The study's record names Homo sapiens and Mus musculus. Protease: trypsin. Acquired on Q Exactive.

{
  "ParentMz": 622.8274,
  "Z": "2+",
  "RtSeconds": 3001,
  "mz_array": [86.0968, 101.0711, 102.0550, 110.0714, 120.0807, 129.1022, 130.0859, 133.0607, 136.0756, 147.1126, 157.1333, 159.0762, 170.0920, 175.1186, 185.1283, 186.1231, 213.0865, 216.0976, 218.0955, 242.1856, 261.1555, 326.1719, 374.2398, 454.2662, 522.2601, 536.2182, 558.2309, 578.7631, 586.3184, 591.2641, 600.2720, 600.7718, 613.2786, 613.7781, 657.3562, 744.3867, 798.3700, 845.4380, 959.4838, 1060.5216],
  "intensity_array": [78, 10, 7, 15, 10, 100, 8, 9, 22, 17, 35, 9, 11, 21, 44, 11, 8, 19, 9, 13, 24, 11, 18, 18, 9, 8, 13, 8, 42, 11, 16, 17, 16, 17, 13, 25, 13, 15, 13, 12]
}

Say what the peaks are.
133.0607  y1 +N
261.1555  y2 +K
374.2398  y3 +L
586.3184  y5 +PD
657.3562  y6 +A
744.3867  y7 +S
845.4380  y8 +T
959.4838  y9 +N
1060.5216  y10 +T
185.1283  b2 +LA
157.1333  a2
159.0762  internal SA
213.0865  internal PD
216.0976  internal TN
242.1856  internal LK
326.1719  internal PDL
454.2662  internal PDLK
86.0968  immonium L/I

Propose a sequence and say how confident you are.
LATNTSAPDLKN (99%)